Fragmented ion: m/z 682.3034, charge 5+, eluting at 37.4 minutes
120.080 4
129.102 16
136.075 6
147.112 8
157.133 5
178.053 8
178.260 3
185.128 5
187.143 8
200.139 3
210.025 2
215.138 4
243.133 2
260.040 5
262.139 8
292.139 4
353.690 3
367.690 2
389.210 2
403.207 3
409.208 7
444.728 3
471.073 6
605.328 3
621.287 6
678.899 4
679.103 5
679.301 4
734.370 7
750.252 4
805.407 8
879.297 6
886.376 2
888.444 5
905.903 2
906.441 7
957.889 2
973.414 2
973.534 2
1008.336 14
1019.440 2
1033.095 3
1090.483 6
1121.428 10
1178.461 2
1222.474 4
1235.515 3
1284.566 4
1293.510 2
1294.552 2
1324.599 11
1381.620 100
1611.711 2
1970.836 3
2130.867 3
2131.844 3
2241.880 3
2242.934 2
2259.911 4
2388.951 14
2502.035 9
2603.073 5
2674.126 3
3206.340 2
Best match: LAKEYEATLEEC(cam)C(cam)AKDDPH(cam)AC(cam)YSTVFDK
Probability: 50%
Other candidates: LAKEYEATLEEC(cam)C(cam)AK(cam)DDPHAC(cam)YSTVFDK [20%]; LAKEYEATLEEC(cam)C(cam)AKD(cam)DPHAC(cam)YSTVFDK [10%]; LAKEYEATLEEC(cam)C(cam)AKDD(cam)PHAC(cam)YSTVFDK [10%]
The fragments leave the site open.
Source protein: Albumin (ALB, P02769)
Taxon: Bos taurus
Fragment matches, taking the likeliest candidate: 1381.620 (y11) | 129.102 (y1-H2O) | 2388.951 (y19) | 2502.035 (y20) | 262.139 (y2) | 147.112 (y1) | 187.143 (TL-CO internal) | 805.407 (b7) | 734.370 (b6) | 409.208 (y3) | 1090.483 (y9) | 136.075 (imm Y) | 888.444 (b8-H2O) | 157.133 (a2) | 2603.073 (y21) | 185.128 (b2) | 679.103 (precursor-NH3^5+i) | 215.138 (TL internal) | 2259.911 (y18) | 1284.566 (y10) | 120.080 (imm F) | 292.139 (PH(cam) internal) | 678.899 (precursor-NH3^5) | 679.301 (precursor-NH3^5+2i) | 2130.867 (y17) | 403.207 (b7^2) | 200.139 (AK internal) | 605.328 (b5) | 2674.126 (y22) | 2241.880 (y18-H2O) | 444.728 (b8-H2O^2) | 1970.836 (y16) | 243.133 (LE internal) | 905.903 (y15^2) | 367.690 (b6^2) | 3206.340 (y26-NH3) | 1019.440 (y8)

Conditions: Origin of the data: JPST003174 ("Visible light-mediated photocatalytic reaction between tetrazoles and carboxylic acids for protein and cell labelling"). Experimental condition: material: bovine serum albumin protein. Digestion: trypsin. The fragments were produced by HCD.